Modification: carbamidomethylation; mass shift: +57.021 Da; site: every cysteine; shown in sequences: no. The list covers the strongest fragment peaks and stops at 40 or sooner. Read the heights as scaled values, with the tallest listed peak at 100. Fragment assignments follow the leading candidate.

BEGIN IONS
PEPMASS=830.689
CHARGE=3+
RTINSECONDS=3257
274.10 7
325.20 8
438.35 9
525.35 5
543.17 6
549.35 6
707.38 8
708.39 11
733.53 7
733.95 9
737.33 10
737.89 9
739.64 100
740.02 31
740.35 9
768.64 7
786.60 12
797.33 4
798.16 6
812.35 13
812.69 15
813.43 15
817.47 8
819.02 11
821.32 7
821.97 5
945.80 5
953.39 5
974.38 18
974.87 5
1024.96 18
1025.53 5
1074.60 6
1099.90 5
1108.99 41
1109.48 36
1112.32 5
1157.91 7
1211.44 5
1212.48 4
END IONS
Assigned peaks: 817.47 [y15²⁺]; 945.80 [y17²⁺]; 974.38 [y18²⁺]; 1024.96 [y19²⁺]; 707.38 [y20³⁺]; 1108.99 [y21²⁺]; 739.64 [y21³⁺]; 274.10 [b2]; 543.17 [b5]; 525.35 [b5-H2O]
Candidates, best first: {"WSPATGEQTSTCAADHDVCPTAK": "60%", "another sequence or form": "40%"}

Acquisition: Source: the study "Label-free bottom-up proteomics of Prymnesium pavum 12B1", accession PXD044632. Organism(s): Prymnesium parvum. The sample: strain: 12B1; material: lyophilized cell pellet; extract: tryptic peptides (urea/SDS lysate). The enzyme used for digestion was trypsin. Mass spectrometer Orbitrap Fusion, fragmentation CID. Fragment masses are of low resolution, good to about 0.5 m/z.